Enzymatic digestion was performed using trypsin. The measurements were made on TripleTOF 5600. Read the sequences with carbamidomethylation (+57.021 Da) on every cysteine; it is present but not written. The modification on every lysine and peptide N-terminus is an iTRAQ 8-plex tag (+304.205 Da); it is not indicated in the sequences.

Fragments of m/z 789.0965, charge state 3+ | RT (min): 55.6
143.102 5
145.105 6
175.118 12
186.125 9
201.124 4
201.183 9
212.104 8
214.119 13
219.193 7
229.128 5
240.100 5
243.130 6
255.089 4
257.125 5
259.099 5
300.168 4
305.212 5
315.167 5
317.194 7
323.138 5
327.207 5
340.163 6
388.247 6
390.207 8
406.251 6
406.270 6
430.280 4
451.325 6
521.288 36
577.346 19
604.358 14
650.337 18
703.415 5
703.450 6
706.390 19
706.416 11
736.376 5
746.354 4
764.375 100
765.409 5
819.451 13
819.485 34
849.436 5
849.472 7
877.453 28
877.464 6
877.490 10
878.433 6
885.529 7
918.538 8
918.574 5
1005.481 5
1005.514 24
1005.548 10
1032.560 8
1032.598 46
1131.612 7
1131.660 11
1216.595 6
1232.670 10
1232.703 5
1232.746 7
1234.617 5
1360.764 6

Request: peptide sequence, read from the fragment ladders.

For precursor m/z 789.0965 and charge 3+: neutral mass 2364.268 Da.

y ladder (C-terminus first), start = water + proton (19.018):
y1 175.118: +156.100 = R
y3 317.194: +142.076 = tentatively A + A
y4 430.280: +113.086 = L/I
y5 577.346: +147.066 = F
y6 706.390: +129.044 = E
y7 819.485: +113.095 = L/I
y8 918.538: +99.053 = V
y9 1032.598: +114.060 = N
y10 1131.660: +99.062 = V
y11 1232.703: +101.043 = T
y12 1360.764: +128.061 = Q
Spacing between the final y ion and MH+: 1004.51 = an unread stretch

b series, read from the N-terminus, beginning at a proton (1.007):
b2 521.288: +520.281 = maybe D + T, or E + S, after taking off the terminal +304.21; order not shown
b3 650.337: +129.049 = E
b4 764.375: +114.038 = N
b5 877.453: +113.078 = L/I
b6 1005.514: +128.061 = Q
b8 1234.617: +229.103 = maybe Q + T; order not shown

Reading, N- to C-terminus: <520.281>ENLQQTVNVLEFL<142.076>R (unresolved stretches are given as masses). L = Leu or Ile.

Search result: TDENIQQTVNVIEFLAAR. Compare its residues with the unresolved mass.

The gap of 520.281 is [iTRAQ8plex]-TD, calculated 520.280.
The gap of 142.076 is AA, calculated 142.074.
Whole peptide: calculated 2364.259 Da, measured 2364.268.

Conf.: 99%
Peak assignments: y1 = 175.118, VN-CO internal = 186.125, TV internal = 201.124, VN internal = 214.119, y2-NH3 = 229.128, QQ internal = 257.125, y3-NH3 = 300.168, intact tag = 305.212, TVN internal = 315.167, y3 = 317.194, y4 = 430.280, b2 = 521.288, y5 = 577.346, b3 = 650.337, y6 = 706.390, a4 = 736.376, b4-H2O = 746.354, b4 = 764.375, y7 = 819.485, y15-H2O^2 = 849.472, b5 = 877.453, y8 = 918.538, b6 = 1005.514, y9 = 1032.598, y10 = 1131.660, b8-H2O = 1216.595, y11 = 1232.703, b8 = 1234.617, y12 = 1360.764